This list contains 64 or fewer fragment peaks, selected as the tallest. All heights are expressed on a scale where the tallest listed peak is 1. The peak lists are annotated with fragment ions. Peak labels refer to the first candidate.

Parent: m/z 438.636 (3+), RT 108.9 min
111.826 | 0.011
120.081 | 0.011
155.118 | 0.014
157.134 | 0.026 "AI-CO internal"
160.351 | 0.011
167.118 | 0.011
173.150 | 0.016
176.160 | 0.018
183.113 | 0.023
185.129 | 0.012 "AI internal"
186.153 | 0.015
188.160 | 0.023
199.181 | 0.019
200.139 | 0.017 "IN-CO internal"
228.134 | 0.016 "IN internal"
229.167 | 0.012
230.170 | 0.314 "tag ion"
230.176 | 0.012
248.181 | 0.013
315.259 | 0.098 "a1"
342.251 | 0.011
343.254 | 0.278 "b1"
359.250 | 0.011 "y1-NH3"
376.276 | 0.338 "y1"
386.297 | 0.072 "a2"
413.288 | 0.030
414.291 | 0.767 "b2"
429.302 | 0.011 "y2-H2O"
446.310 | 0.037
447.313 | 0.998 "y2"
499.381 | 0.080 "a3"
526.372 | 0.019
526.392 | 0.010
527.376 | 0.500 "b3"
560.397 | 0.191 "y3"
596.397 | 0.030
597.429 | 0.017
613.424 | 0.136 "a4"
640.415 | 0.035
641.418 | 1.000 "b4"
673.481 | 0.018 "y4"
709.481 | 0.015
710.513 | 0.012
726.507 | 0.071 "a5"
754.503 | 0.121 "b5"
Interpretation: [TMT6plex]-LAINLLAK[TMT6plex]
Probability correct: 0.99
Modifications: a TMT 6/10/11-plex tag on the N-terminus and a TMT 6/10/11-plex tag on K8; Molecular formula: C56[13C]8H114N12[15N]2O14; Calculated monoisotopic mass: 1312.8848 Da; Backbone bonds with an ion: 7 of 7; Species: Homo sapiens; Precursor neutral mass: 1312.886 Da; Order not fixed by the main ion series: none

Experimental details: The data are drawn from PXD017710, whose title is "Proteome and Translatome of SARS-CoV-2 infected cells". Sample: Homo sapiens. Experimental condition: run type: fraction series; material: cells; fraction: 8. Proteolysis was carried out with trypsin. Precursors were fragmented using HCD; instrument: Q Exactive HF.